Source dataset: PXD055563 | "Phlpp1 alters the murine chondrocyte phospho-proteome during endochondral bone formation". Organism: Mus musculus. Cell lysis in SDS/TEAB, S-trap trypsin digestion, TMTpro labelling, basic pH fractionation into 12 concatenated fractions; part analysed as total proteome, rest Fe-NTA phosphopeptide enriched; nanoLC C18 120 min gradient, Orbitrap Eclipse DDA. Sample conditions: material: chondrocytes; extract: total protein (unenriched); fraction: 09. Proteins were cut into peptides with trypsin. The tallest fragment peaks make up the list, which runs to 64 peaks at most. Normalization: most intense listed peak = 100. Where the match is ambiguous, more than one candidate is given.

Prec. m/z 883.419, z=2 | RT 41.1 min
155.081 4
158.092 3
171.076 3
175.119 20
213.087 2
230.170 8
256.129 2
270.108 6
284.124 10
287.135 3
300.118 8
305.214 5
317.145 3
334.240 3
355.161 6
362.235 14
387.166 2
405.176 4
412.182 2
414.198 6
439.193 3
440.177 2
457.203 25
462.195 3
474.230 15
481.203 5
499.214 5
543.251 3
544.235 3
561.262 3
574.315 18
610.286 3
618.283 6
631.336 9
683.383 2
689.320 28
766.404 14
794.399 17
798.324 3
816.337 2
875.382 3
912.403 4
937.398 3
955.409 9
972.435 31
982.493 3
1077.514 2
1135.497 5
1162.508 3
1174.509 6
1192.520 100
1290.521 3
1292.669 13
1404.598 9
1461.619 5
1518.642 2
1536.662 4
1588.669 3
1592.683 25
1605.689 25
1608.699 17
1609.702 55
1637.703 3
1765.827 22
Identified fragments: y1 at 175.119, y4 at 474.230, y5 at 561.262, y6 at 618.283, y7 at 689.320, y9 at 875.382, y10 at 972.435, y11 at 1135.497, y12 at 1192.520, y14 at 1404.598, b1 at 362.235, b3 at 574.315, b4 at 631.336, b5 at 794.399, b8 at 1077.514, y1-NH3 at 158.092, y2-NH3 at 287.135, y4-NH3 at 457.203, y5-H2O at 543.251, y5-NH3 at 544.235, y10-NH3 at 955.409, y12-H2O at 1174.509, y13-NH3 at 1290.521, a1 at 334.240, a5 at 766.404, precursor at 1765.827, int PG at 155.081, int P(+15.99)G at 171.076, int PD at 213.087, int PDG at 270.108, int PGE at 284.124, int P(+15.99)GE at 300.118, int PGEA at 355.161, int PGEAG at 412.182, int PGEAGS at 499.214, tag ion at 305.214
Best match: (+304.21)-GPDGYPGEAGSP(+15.99)GER (prob. 75%)